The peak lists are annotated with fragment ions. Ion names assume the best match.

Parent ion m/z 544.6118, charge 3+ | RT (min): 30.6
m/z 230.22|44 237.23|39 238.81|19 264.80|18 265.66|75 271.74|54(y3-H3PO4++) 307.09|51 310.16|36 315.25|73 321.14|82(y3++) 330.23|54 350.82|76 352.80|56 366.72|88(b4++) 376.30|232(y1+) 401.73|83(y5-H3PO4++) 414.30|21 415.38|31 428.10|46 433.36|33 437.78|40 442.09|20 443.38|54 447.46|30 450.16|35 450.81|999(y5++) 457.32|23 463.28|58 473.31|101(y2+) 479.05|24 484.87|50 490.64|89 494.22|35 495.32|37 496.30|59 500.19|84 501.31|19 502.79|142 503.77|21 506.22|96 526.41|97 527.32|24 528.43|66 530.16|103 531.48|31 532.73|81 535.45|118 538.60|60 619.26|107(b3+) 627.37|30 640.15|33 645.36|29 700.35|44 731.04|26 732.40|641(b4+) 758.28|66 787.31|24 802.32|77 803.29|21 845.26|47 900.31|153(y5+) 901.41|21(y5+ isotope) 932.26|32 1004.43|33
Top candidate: [+229.1629]-TQC[+57.0215]IPYS[+79.9663]PK[+229.1629] [confident]
Modifications: a TMT 6/10/11-plex tag on the N-terminus, carbamidomethylation on C3, phosphorylation on S7 and a TMT 6/10/11-plex tag on K9
Calculated mass: 1630.8196 Da
Error: -3.7 ppm
Matched intensity: 49%
Cleavages seen: 5 of 8
From protein: TATA box-binding protein-associated factor RNA polymerase I subunit D (TAF1D, Q9H5J8)
Position in protein: 34-42

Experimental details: Sample origin: Homo sapiens. Experimental condition: strain: HEK293T; material: cells; extract: phosphopeptide enrichment (Fe-NTA); fraction: 6. The digesting enzyme was trypsin. Spectra from Orbitrap Fusion Lumos, fragmentation method CID. Expect fragment mass errors of up to 0.5 m/z.